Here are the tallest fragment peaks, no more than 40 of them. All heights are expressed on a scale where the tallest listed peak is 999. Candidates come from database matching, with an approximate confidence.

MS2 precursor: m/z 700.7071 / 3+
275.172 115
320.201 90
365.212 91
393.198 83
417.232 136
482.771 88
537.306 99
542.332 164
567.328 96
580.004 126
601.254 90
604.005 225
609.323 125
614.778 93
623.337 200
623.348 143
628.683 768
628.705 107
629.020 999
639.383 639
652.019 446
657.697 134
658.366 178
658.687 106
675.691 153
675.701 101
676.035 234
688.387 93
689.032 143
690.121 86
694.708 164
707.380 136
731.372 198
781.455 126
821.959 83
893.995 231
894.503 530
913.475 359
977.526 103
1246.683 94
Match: [Acetyl]-SSPPEGKLETKAGHPPAVKAG
Match confidence: 90%
Precursor mass error: -0.8 ppm
Share of listed intensity explained: 54%
Backbone bonds with an ion: 10 of 20
Source protein: Death-associated protein 1 (Dap, Q91XC8)
Residues: 2-22
Organism: Mus musculus
Measured neutral mass: 2099.099 Da
Residues whose order the peaks leave open: P4-K7, L8-E9, T10-A12, G13-H14, P16-V18, A20-G21
Identified fragments: y19(3+) 13C 629.020, y19(3+) 628.683, y7 639.383, b18(2+) 913.475, y18(2+) 893.995, y13-17(2+) 623.337, b14(2+) 731.372, prec-18(3+) 694.708, y6 542.332, y9(2+) 417.232, y20(3+) 657.697, y3 275.172, b19(2+) 977.526, y12(2+) 567.328, y14(2+) 688.387

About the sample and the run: Origin (species): Mus musculus. Sample details: material: pancreas; extract: endogenous peptide extract. The analysis was done without digesting the sample with a protease. What were the spectra measured on? timsTOF HT.